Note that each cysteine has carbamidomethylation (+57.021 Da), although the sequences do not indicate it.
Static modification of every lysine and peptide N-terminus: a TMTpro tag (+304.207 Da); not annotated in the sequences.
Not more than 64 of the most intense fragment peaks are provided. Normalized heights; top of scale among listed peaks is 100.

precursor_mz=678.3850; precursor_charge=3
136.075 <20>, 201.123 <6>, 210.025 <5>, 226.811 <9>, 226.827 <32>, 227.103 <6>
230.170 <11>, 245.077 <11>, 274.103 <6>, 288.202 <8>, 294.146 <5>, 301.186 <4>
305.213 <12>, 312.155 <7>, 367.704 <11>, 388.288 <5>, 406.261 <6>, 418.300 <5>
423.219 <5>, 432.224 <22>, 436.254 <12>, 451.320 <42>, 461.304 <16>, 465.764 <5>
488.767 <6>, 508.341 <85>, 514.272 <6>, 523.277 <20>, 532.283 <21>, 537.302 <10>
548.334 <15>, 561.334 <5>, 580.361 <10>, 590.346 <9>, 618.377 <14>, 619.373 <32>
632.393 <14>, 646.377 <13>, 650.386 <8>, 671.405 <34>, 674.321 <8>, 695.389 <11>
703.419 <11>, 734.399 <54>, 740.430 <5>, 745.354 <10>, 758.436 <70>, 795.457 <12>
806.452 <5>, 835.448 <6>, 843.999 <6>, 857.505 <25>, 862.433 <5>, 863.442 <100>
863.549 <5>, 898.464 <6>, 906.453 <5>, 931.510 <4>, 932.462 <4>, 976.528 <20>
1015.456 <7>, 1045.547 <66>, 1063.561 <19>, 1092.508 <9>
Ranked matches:
  GVSADQ[Deamidated]ISIVSYGK (confidence 99%)
Modifications: deamidation on Q6
Formula: C78[13C]14H151N17[15N]4O29
Theoretical neutral mass: 2032.1338 Da
Precursor error: -0.3 ppm
Share of listed intensity explained: 62%
Neutral mass: 2032.133 Da
Order not fixed by the main ion series: G1-V2
Fragment annotation: 136.075 immonium Y, 201.123 internal-IS, 245.077 internal-DQ[Deamidated], 274.103 internal-SAD, 305.213 cleaved tag, 451.320 y1, 461.304 b2, 508.341 y2, 548.334 b3, 619.373 b4, 671.405 y3, 734.399 b5, 740.430 y4-H2O, 758.436 y4, 835.448 a6, 857.505 y5, 863.442 b6, 976.528 b7, 1045.547 b8-H2O, 1063.561 b8

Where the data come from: Digestion of the proteins employed trypsin. MS used: Orbitrap Fusion Lumos.